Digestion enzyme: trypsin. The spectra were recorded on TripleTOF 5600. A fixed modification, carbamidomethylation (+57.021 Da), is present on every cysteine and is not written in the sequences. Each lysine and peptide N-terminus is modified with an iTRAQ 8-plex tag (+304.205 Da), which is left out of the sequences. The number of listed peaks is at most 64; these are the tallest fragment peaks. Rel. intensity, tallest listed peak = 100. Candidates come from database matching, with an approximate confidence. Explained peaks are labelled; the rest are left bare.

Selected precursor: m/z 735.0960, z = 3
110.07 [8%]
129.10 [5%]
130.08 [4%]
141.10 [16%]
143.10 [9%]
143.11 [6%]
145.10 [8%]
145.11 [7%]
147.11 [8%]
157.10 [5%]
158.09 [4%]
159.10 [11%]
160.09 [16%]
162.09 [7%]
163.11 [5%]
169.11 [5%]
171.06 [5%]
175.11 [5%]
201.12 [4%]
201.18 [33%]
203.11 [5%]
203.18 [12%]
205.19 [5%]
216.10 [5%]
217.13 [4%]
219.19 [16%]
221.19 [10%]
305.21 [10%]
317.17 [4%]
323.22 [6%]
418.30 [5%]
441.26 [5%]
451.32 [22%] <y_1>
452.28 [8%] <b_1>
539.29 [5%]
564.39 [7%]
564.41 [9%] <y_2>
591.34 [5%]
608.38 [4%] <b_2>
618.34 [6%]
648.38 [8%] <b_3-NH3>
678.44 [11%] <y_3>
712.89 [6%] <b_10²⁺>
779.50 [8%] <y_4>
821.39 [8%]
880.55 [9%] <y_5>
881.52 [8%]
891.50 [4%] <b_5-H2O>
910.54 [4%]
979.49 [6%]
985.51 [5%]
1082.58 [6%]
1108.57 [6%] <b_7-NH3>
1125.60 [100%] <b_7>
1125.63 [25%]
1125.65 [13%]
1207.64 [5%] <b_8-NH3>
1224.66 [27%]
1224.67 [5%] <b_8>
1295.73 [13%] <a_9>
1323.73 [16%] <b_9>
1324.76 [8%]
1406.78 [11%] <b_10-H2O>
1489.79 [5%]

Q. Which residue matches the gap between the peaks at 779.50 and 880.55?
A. The peaks are 101.05 apart, matching threonine (T) with residue mass 101.05.

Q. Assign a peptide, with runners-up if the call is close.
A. FRGPFTDVVTTNLK
ID confidence: secure, 99%

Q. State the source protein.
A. Vesicle-associated membrane protein-associated protein B (Vapb, Q9QY76), residues 18 to 31.

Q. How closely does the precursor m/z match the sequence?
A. Taking 735.0947 as the calculated m/z, the error equals +1.8 ppm.